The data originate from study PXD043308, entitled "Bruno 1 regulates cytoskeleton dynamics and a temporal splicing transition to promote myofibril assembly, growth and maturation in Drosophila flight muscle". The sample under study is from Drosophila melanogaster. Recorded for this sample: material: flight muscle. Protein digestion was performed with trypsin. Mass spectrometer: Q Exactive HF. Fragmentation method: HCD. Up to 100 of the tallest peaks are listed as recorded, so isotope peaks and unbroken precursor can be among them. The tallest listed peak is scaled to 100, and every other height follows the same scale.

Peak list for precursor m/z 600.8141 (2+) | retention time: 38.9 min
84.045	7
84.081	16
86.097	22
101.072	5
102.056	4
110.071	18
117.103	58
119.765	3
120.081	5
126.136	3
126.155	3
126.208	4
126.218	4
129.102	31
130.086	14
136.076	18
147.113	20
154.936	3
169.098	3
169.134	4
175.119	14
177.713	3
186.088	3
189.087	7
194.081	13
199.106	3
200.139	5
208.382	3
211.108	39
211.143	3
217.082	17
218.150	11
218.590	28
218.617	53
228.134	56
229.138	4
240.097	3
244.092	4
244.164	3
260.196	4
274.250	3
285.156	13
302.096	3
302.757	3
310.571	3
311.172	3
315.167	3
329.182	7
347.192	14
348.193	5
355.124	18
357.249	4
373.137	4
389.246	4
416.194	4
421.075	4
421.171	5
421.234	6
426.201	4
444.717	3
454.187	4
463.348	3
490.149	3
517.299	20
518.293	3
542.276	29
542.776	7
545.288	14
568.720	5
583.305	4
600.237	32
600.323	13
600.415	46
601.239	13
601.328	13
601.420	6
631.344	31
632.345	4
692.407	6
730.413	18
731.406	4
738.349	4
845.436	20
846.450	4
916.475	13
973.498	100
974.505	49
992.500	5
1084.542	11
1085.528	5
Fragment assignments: y_1 +K (147.113), y_2 +A (218.150), y_3 +E (347.192), y_5 +GL (517.299), y_6 +N (631.344), y_7 +V (730.413), y_8 +D (845.436), y_9 +A (916.475), y_10 +G (973.498), b_2 +VQ (228.134), b_3 +G (285.156), y_1-18 (129.102), y_1-17 (130.086), y_3-18 (329.182), y_11-18^2 (542.276), b_2-17 (211.108), b_5-17 (454.187), a_2 (200.139), internal QG (186.088), internal GAD (244.092), imm. E-18 (84.045), imm. K-17 (84.081), imm. L/I (86.097), imm. Q (101.072), imm. E (102.056), b_2+i (229.138), y_3+i (348.193), y_11-18^2+i (542.776), y_6+i (632.345), y_10+i (974.505)
Call: VQGADVNGLEAK (confident)
Modified residues: none; Elemental formula: C50H85N15O19; Monoisotopic mass: 1199.6146 Da; Precursor mass error: -0.8 ppm; Intensity explained: 51%; Bonds covered: 9 of 11; Source protein: Thioredoxin-like protein TXL (Txl, Q7KMR7); Protein positions: 90-101; Taxon: Drosophila melanogaster; Measured neutral mass: 1199.614 Da; Stretches of unproven order: V1-Q2, G8-L9